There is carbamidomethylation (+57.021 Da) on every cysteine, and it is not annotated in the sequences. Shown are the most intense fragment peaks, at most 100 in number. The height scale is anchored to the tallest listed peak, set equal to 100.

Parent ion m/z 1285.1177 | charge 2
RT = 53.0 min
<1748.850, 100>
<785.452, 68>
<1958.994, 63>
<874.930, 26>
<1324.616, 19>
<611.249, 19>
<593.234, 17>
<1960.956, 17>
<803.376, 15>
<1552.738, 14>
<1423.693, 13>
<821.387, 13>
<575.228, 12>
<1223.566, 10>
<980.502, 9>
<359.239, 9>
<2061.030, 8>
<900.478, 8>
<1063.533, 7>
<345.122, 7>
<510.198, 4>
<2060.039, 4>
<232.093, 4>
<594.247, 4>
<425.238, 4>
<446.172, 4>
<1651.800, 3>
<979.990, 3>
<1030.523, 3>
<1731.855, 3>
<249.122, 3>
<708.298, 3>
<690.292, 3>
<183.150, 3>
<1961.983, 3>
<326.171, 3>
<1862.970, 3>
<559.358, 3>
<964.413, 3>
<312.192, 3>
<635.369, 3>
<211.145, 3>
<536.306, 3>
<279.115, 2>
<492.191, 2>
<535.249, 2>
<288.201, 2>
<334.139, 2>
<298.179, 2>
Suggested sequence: SGSMFTPIPVEVTCYDPETVALR, probability 99%
Monoisotopic mass: 2568.2240 Da
Error: -1.2 ppm
Protein: Eukaryotic translation initiation factor 3 subunit F (NEZAVI_LOCUS1421, A0A9P0E838)
Protein's organism: Nezara viridula
Measured neutral mass: 2568.221 Da
Order not fixed by the main ion series: S1-S3, M4-F5, P17-E18, T19-V20, L22-R23
Fragment ions:
288.201 y2
359.239 y3
559.358 y5
785.452 y7
900.478 y8
1063.533 y9
1223.566 y10
1324.616 y11
1423.693 y12
1552.738 y13
1651.800 y14
1748.850 y15
874.930 y15++
1958.994 y17
979.990 y17++
2060.039 y18
1030.523 y18++
232.093 b3
510.198 b5
611.249 b6
708.298 b7
821.387 b8
345.122 b4-H2O
492.191 b5-H2O
593.234 b6-H2O
690.292 b7-H2O
803.376 b8-H2O
183.150 int. PI-CO
211.145 int. PI
249.122 int. FT
279.115 int. MF
312.192 int. TPI
326.171 int. PVE
425.238 int. PVEV
536.306 int. PIPVE
2061.030 y18 isotope

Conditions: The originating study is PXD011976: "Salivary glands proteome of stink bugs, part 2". The sample was prepared from Nezara viridula. The sample: material: salivary glands; sex and stage: mature female; extract: soluble protein extract, trypsin digest. Digestion enzyme: trypsin. Spectra from Q Exactive Plus.